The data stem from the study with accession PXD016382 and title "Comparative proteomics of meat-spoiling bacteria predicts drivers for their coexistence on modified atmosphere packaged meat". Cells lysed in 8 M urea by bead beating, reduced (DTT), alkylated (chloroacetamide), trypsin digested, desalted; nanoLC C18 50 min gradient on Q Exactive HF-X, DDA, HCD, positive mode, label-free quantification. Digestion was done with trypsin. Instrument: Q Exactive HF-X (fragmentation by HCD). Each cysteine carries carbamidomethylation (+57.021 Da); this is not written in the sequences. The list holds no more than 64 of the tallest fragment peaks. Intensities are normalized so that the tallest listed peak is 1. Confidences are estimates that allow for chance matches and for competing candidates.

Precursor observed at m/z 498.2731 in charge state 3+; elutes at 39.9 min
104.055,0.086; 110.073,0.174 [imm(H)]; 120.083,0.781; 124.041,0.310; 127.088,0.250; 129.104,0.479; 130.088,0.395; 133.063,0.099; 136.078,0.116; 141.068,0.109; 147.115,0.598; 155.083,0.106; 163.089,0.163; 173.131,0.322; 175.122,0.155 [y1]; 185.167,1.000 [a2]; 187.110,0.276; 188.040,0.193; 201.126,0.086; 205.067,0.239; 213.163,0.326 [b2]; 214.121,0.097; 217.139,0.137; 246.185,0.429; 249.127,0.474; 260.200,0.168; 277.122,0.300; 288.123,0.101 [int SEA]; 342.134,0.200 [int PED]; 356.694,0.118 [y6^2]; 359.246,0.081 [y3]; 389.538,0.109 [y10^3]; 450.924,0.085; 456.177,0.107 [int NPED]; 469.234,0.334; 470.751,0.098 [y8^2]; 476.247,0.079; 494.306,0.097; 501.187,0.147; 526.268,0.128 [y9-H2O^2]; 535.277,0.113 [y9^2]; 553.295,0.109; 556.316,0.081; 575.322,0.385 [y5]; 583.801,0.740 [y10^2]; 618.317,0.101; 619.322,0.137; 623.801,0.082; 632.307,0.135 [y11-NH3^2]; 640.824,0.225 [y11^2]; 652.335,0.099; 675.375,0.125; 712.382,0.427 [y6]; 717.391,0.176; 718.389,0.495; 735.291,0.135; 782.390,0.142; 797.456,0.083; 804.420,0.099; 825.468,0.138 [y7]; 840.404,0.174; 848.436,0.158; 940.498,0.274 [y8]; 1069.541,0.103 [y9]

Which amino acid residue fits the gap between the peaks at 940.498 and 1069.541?
With a residue mass of 129.043, glutamate (E) matches the gap of 129.043.

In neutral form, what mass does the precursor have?
1491.797 Da, from (m/z − 1.00728) × 3.

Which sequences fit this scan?
LVNPEDIHSEAIR, 0.90